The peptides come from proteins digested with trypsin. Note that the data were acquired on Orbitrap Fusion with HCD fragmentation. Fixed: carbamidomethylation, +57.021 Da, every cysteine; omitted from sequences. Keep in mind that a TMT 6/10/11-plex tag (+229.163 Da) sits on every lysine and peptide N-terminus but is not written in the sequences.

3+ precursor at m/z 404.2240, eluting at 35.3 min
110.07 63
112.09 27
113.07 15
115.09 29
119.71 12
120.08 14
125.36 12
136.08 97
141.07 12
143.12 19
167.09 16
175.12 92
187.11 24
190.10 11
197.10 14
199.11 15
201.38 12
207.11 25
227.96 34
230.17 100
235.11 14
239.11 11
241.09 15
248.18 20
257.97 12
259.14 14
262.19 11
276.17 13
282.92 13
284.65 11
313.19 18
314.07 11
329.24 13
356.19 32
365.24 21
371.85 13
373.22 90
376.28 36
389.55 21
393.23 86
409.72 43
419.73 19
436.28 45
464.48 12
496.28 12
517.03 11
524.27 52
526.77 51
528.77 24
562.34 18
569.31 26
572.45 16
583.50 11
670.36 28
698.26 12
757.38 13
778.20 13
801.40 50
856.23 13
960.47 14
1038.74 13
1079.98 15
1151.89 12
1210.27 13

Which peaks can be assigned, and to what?
ion	m/z
Imm-R-NH3	112.09
Imm-Y	136.08
y1	175.12
y3^2+	187.11
int PT	199.11
intact tag	230.17
y2-NH3	259.14
y2	276.17
y3-NH3	356.19
a1	365.24
y3	373.22
b1	393.23
y7^2+	409.72
b5^2+	419.73
a2	496.28
b2	524.27
y5-NH3	569.31
y6-NH3	670.36
y7-NH3	801.40

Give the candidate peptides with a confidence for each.
YMTGRPTR
Probability correct: 98%
Could also be: none

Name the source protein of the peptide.
Cytosol aminopeptidase (S-Lap4, Q95R35), residues 501 to 508.

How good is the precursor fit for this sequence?
The error is +0.9 ppm relative to the theoretical m/z of 404.2236.